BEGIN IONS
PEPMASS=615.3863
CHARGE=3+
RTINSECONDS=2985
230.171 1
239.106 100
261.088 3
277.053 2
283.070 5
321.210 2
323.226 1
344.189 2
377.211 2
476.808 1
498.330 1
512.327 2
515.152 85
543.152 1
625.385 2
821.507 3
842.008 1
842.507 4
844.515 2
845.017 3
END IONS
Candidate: (tmtpro)-K(tmtpro)QSAQELK(tmtpro), 0.50
Explained peaks: 821.507 is y4, 476.808 is b3(2+), 512.327 is b4(2+)

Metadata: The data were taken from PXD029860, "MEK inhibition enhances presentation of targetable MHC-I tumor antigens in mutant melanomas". Material from Homo sapiens was analysed. Sample details: strain: IPC-298; material: melanoma cells. The sample was digested using trypsin. Instrument = Orbitrap Exploris 480; fragmentation = HCD.